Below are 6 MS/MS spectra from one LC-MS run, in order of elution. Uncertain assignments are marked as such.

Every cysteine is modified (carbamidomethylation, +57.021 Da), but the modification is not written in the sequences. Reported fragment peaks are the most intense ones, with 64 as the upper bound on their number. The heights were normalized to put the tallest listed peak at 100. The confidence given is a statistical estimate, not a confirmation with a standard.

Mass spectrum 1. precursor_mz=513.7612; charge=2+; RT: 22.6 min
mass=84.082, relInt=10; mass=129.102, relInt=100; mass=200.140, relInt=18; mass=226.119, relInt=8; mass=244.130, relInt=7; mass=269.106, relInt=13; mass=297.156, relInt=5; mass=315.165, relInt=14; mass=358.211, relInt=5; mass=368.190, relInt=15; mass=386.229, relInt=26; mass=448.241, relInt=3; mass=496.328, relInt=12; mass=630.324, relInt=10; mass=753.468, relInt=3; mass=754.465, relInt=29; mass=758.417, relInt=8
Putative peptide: no reliable match

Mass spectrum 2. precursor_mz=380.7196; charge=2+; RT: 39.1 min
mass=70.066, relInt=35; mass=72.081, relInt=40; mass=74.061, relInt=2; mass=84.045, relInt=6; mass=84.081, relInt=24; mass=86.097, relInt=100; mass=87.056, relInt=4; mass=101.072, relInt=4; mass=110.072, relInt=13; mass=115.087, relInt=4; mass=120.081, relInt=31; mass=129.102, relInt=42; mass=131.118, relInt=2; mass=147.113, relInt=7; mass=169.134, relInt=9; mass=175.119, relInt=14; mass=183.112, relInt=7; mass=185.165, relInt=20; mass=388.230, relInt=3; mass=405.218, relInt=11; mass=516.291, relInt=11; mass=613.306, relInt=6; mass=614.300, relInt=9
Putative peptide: no reliable match

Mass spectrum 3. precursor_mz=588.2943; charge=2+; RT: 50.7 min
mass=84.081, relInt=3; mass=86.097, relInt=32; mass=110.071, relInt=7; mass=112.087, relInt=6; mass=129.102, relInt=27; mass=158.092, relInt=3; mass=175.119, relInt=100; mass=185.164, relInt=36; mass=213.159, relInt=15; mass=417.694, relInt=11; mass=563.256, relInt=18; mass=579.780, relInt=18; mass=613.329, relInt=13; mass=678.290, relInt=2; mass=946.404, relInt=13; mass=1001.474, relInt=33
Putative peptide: LVERDLCDR (0.95)
Cleavages seen: 5 of 8 | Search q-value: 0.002
Fragment assignments: 175.119 y1, 563.256 y4, 678.290 y5, 417.694 y6++, 213.159 b2, 613.329 b5, 1001.474 b8, 158.092 y1-NH3, 946.404 y7-NH3, 185.164 a2, 579.780 prec-NH3++, 86.097 imm. L/I, 112.087 imm. R-NH3

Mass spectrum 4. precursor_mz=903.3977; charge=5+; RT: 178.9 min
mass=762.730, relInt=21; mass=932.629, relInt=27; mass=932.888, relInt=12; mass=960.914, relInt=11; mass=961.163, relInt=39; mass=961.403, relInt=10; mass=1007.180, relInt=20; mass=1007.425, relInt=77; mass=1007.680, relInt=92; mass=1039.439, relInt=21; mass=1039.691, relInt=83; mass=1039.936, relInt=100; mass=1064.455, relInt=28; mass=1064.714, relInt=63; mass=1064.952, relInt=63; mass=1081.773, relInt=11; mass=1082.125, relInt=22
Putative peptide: no confident match

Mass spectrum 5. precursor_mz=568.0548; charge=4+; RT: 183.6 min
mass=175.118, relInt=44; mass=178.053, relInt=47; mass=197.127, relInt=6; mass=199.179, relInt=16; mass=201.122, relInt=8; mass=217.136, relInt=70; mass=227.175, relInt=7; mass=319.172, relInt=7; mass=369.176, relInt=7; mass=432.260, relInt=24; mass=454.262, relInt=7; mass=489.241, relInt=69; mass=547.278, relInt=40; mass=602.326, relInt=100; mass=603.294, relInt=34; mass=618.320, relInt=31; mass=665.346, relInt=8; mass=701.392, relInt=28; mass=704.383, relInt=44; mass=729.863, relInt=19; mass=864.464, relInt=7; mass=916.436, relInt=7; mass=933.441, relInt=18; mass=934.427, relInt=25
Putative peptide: ILGKPENREDALAMLADLSGR (0.90)
Cleavages seen: 7 of 20 | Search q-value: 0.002
Fragment assignments: 175.118 y1, 319.172 y3, 432.260 y4, 547.278 y5, 618.320 y6, 227.175 b2, 704.383 b13++, 199.179 a2

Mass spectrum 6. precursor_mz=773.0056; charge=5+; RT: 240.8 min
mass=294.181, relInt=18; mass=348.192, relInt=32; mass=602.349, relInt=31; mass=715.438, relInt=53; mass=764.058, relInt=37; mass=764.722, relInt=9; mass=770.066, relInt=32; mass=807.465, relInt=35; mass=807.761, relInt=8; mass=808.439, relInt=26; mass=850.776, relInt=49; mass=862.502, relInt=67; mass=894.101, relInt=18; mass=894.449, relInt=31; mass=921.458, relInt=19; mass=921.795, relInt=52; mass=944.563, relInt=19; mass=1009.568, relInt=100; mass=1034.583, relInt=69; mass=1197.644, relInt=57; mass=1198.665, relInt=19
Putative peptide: none found

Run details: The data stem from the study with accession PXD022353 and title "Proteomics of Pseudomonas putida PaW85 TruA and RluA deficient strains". The sample was obtained from Pseudomonas putida KT2440. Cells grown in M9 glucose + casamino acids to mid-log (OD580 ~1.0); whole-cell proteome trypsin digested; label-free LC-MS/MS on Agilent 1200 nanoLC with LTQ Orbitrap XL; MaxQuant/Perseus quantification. Sample details: strain: PaW85 (KT2440 isogenic); material: whole cells; genotype: wild type; medium: M9 glucose + casamino acids; time: mid-log phase. Digest: trypsin. Instrument: LTQ Orbitrap XL.